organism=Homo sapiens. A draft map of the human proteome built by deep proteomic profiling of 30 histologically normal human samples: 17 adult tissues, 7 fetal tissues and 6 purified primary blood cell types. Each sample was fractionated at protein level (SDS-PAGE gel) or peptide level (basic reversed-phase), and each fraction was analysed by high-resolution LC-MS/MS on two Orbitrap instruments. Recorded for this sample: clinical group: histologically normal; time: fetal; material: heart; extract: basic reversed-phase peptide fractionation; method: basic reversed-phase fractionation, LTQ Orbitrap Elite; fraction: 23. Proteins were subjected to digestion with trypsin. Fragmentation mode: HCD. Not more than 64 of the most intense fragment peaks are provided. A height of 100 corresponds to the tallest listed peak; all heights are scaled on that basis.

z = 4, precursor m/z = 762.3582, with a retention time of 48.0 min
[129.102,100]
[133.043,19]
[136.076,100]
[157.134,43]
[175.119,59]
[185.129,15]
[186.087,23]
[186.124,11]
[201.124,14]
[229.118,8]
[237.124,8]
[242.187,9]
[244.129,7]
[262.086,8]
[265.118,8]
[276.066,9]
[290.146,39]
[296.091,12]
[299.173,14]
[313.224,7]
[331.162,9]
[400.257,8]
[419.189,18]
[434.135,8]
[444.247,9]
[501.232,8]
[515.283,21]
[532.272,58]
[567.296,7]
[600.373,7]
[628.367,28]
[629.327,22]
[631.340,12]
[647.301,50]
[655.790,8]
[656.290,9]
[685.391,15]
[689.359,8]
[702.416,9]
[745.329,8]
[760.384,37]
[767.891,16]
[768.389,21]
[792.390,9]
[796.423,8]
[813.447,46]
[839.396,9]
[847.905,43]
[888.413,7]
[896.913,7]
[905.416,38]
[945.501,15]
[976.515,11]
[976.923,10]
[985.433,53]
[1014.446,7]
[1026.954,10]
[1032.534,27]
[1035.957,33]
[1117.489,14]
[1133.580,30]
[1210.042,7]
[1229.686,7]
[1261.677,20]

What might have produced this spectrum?
#1 ALKSDIGQYTC[Carbamidomethyl]DC[Carbamidomethyl]GTDKTSGKLDIEDR, 99%

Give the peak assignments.
imm Y at 136.076 | y1 at 175.119 | y4 at 532.272 | y17 2+ at 985.433 | y5 at 647.301 | b8 at 813.447 | a2 at 157.134 | y15 2+ at 847.905 | y2 at 290.146 | y16 2+ at 905.416 | y6 at 760.384 | y18 2+ at 1035.957 | y10 at 1133.580 | b6 at 628.367 | y9 at 1032.534 | int GQ at 186.087 | b5 at 515.283 | y14 2+ 13C at 768.389 | y11 at 1261.677 | imm C(cam) at 133.043 | y3 at 419.189 | y14 2+ at 767.891 | y8 at 945.501 | b7 at 685.391 | b2 at 185.129 | int IGQ at 299.173 | y19 2+ at 1117.489 | int DI-CO at 201.124 | y11 2+ at 631.340 | int GK at 186.124 | b9 at 976.515 | y17-NH3 2+ at 976.923 | y18-H2O 2+ at 1026.954 | y15-NH3 2+ at 839.396 | int LK at 242.187 | int LKSD at 444.247 | int C[Carbamidomethyl]D at 276.066 | int KSD at 331.162 | b4 at 400.257 | int DI at 229.118 | y19 3+ at 745.329 | int TC[Carbamidomethyl] at 262.086 | b8-NH3 at 796.423 | int DC[Carbamidomethyl]GT at 434.135 | int YT at 265.118 | int YT-CO at 237.124 | y10 2+ at 567.296 | y16-NH3 2+ at 896.913 | a6 at 600.373 | b3 at 313.224 | int DK at 244.129

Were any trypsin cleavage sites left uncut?
Yes: after K3, K17 and K21 (3 in all).

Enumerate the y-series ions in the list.
y1, y2, y3, y4, y5, y6, y8, y9, y10, y11, y14, y15, y16, y17, y18 and y19.

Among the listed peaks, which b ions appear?
b2, b3, b4, b5, b6, b7, b8 and b9.